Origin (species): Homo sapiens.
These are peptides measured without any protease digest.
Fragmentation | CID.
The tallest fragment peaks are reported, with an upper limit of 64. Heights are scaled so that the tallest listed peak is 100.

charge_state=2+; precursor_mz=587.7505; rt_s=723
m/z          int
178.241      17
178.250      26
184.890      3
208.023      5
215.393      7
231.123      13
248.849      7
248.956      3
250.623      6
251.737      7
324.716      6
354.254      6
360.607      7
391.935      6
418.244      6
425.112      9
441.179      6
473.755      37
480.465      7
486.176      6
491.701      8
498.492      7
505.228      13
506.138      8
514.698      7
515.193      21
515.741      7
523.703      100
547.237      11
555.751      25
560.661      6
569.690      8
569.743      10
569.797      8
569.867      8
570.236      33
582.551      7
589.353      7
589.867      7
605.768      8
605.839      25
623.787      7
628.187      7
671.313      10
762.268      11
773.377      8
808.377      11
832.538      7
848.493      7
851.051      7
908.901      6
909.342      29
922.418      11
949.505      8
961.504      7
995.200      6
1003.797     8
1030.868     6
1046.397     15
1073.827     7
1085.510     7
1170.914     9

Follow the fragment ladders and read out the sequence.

With m/z 587.7505 and charge 2+, the precursor has a neutral mass of 1173.486 Da.

y series, read from the C-terminus, starting from water plus a proton (19.018):
y? 762.268: +743.250 = an open gap
y? 909.342: +147.074 = F
y? 1046.397: +137.055 = H
End of the y ladder to MH+: 128.10 = K

The b ions, taken from the N-terminus, build up from a proton (1.007):
b? 671.313: +670.306 = an open gap
b? 808.377: +137.064 = H
b? 922.418: +114.041 = N
Remaining mass between the last b ion and MH+ - H2O: 234.07 = a gap that fits C + M, or M(+15.99) + S (order open)

b 671.313 plus y 762.268 differs from the neutral mass plus two protons by 258.08 = a gap consistent with E + E

These singly charged ions give only part of the sequence: KHF[258.08 Da]HN[234.07 Da].

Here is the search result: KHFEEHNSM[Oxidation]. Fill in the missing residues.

EE accounts for the 258.08 gap (calc. 258.085).
SM[Oxidation] accounts for the 234.07 gap (calc. 234.067).
Its calculated mass is 1173.487 Da, and the precursor gives 1173.486.

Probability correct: 99%
Assigned peaks:
ion	m/z
y6	762.268
y7	909.342
y8	1046.397
y8²⁺	523.703
b5	671.313
b6	808.377
b7	922.418
b8²⁺	505.228
y4-H2O	486.176
y8-CH4SO²⁺	491.701
y8-H2O²⁺	514.698
y8-NH3²⁺	515.193
precursor-CH4SO²⁺	555.751